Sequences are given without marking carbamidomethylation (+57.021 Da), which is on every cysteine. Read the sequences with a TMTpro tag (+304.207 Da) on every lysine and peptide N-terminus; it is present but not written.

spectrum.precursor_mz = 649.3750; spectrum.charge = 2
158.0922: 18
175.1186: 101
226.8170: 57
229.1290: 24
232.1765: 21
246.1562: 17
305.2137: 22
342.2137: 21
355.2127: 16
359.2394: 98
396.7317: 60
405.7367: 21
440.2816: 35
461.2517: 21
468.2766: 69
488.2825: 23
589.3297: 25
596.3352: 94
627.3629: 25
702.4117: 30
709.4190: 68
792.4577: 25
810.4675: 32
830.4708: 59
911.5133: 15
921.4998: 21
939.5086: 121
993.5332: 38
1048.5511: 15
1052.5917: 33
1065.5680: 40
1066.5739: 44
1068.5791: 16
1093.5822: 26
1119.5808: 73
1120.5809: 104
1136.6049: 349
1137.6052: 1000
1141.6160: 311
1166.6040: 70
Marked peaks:
m/z 158.0922: y(1)-NH3+
m/z 175.1186: y(1)+
m/z 229.1290: y(2)-NH3+
m/z 246.1562: y(2)+
m/z 305.2137: intact tag
m/z 342.2137: y(3)-NH3+
m/z 359.2394: y(3)+
m/z 440.2816: a(1)+
m/z 468.2766: b(1)+
m/z 488.2825: y(4)+
m/z 589.3297: y(5)+
m/z 596.3352: b(2)+
m/z 702.4117: y(6)+
m/z 709.4190: b(3)+
m/z 792.4577: b(4)-H2O+
m/z 810.4675: b(4)+
m/z 830.4708: y(7)+
m/z 911.5133: a(5)+
m/z 921.4998: b(5)-H2O+
m/z 939.5086: b(5)+
m/z 1052.5917: b(6)+
Putative IDs: {"YQLTELAR": "99%"}
Molecular formula: C52[13C]7H97N13[15N]2O17 | Calculated mass: 1296.7362 Da | Error: -0.6 ppm | Backbone bonds with an ion: 7 of 7 | Observed mass: 1296.735 Da | Order not shown by the fragments: none

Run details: The proteins were cleaved with trypsin. Spectra were acquired on Orbitrap Fusion Lumos.